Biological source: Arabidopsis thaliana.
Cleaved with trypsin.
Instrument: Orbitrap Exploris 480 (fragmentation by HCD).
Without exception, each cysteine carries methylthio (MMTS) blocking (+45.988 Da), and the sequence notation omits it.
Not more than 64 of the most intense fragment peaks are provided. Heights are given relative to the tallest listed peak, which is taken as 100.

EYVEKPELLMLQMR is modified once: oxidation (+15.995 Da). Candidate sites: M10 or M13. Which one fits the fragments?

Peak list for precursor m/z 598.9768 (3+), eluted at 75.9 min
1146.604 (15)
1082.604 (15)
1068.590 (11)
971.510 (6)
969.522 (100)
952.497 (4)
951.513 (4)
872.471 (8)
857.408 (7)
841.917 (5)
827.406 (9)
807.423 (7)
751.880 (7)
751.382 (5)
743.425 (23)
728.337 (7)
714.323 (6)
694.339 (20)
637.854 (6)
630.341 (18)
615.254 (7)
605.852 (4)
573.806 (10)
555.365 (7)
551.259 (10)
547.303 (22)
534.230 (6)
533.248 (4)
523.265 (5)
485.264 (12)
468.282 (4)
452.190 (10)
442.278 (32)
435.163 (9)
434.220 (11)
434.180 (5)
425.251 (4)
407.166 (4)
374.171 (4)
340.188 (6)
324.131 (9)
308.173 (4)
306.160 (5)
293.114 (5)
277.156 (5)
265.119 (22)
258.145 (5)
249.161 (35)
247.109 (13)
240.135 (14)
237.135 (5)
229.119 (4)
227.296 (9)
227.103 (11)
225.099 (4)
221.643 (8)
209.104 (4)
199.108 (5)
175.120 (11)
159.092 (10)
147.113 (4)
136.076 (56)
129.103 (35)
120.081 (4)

The site of modification is M10; the peptide is EYVEKPELLM[Oxidation]LQMR. The ion evidence from y2 at 306.160, y3 at 434.220 and y4 at 547.303 matches a modified M10 and not a modification on M13.

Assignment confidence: confident, 99%
Ions assigned: 136.076 immonium Y, 743.425 y6-CH4SO, 265.119 a2, 547.303 y4, 694.339 y5, 630.341 y5-CH4SO, 1146.604 y9, 1082.604 y9-CH4SO, 175.120 y1, 434.220 y3, 573.806 y9++, 807.423 y6, 857.408 b7-H2O, 340.188 internal PEL, 637.854 y10++, 306.160 y2, 293.114 b2, 374.171 b3-H2O, 605.852 y10-CH4SO++, 468.282 internal KPEL